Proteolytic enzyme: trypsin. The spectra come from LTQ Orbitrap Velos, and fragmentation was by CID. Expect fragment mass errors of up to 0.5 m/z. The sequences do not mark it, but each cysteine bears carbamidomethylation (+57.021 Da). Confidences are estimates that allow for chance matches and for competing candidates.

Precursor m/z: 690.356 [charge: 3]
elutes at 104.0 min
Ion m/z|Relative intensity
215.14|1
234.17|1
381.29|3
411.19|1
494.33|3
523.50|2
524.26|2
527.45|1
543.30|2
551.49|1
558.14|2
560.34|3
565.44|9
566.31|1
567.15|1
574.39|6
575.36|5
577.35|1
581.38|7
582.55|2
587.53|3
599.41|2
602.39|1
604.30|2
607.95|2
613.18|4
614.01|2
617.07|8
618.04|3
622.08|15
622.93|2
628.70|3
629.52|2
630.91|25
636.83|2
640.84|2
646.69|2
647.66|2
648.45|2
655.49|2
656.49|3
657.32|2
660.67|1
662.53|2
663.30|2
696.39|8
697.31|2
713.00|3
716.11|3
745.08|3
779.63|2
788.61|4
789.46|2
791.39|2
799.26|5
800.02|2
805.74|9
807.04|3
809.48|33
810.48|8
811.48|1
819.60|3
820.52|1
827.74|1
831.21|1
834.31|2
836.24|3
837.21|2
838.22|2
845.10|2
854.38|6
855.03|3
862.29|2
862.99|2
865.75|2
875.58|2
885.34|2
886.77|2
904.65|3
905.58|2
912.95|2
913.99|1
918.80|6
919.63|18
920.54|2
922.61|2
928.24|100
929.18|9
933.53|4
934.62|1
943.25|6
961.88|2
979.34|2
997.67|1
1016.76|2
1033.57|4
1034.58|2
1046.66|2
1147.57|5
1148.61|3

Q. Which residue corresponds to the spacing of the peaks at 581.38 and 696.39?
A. A difference of 115.01 is observed; it matches aspartate (D), residue mass 115.03.

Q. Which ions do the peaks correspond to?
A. 381.29 = y(3) +FSK, 494.33 = y(4) +I, 581.38 = y(5) +S, 696.39 = y(6) +D, 809.48 = y(7) +L, 922.61 = y(8) +L, 854.38 = y(15)++, 928.24 = y(16)++ +F, 1033.57 = b(9), 1147.57 = b(10) +N, 630.91 = b(11)++ +L, 745.08 = b(13)++ +LD, 788.61 = b(14)++ +S, 656.49 = b(6)-H2O, 565.44 = b(10)-H2O++, 622.08 = b(11)-H2O++, 582.55 = y(5) 13C, 697.31 = y(6) 13C, 810.48 = y(7) 13C, 1034.58 = b(9) 13C

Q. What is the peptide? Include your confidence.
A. TIFGRVDDENLLDSIFSK
Confidence: almost certain

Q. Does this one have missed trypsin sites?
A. No cut occurred after R5, so the count is 1.

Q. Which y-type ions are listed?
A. y3, y4, y5, y6, y7, y8, y15 and y16.